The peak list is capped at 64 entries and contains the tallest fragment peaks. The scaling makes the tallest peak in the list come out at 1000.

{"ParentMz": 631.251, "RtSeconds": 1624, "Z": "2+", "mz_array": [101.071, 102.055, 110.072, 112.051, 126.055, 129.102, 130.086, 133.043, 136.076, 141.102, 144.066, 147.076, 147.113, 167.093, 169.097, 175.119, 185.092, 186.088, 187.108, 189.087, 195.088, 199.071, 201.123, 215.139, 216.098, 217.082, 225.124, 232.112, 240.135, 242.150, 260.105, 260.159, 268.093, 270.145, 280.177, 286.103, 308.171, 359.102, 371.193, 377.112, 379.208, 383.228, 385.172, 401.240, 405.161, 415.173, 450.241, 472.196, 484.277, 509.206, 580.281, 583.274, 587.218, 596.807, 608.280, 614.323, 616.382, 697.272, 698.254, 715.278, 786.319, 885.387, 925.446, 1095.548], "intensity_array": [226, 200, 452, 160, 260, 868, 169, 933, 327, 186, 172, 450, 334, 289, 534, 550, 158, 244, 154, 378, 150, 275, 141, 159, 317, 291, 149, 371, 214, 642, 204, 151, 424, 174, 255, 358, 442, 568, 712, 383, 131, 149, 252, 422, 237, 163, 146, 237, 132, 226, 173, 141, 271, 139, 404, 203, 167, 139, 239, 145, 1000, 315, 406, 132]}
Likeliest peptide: DTC[Carbamidomethyl]VAQDGHVC[Carbamidomethyl]
Conf.: 99%
Calculated monoisotopic mass: 1260.4863 Da; Bond coverage: 7 of 10; Protein match: Tenascin-like protein (GL50803_0095162, A8BZA2); Location: 264-274; Organism: Giardia intestinalis; Neutral mass: 1260.487 Da; Order not shown by the fragments: D1-T2, H9-C11
Peak labels: 786.32 [y7], 133.04 [imm C(cam)], 359.10 [b3-H2O], 110.07 [imm H], 377.11 [b3], 189.09 [a2], 885.39 [y8], 217.08 [b2], 199.07 [b2-H2O], 587.22 [y5], 698.25 [y6-NH3], 472.20 [y4], 101.07 [imm Q], 260.11 [y2-H2O], 415.17 [y3], 715.28 [y6], 697.27 [y6-H2O]

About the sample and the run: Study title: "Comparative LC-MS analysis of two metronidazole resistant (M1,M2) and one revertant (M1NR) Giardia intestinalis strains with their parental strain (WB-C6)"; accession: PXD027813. Material from Giardia lamblia ATCC 50803 was analysed. Proteomic comparison of two UV-mutagenesis-derived, in vitro selected metronidazole-resistant Giardia intestinalis lines (M1, M2) and a spontaneous sensitive revertant (M1NR) with their parental line WB-C6, to find changes underlying metronidazole resistance. Four replicates per line were grown without metronidazole; M1 was also grown with 20 µM metronidazole. Conditions of this sample: material: trophozoite cells; medium: TYI-S-33; strain: WB-C6; genotype: parental, metronidazole sensitive. Enzymatic digestion was performed using trypsin. Fragmentation by HCD; spectra measured on Q Exactive Plus.